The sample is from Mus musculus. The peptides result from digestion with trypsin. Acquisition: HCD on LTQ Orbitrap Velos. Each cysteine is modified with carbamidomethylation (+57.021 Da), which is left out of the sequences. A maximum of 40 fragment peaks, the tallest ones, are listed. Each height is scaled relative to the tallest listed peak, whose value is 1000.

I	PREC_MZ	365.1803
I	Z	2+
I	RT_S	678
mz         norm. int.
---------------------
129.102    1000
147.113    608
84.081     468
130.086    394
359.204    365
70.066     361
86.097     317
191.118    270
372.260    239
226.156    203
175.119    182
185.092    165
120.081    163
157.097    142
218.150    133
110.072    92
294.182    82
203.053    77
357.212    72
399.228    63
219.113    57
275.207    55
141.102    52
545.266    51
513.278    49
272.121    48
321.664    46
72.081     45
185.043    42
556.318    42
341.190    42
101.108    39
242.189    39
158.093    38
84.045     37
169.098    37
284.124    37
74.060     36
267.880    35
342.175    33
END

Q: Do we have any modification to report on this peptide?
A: No modification to report.

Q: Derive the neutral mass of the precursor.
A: 728.346 Da. Working: subtract the proton mass 1.00728 from the m/z, then multiply by 2.

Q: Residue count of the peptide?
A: 7 amino acid residues.

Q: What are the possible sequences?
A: SPADPSR (prob. 95%)

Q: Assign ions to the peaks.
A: y3 at 359.204; immonium P at 70.066; y1 at 175.119; b2 at 185.092; a2 at 157.097; y5 at 545.266; y6++ at 321.664; y3-H2O at 341.190; y1-NH3 at 158.093; int(PAD) at 284.124; y3-NH3 at 342.175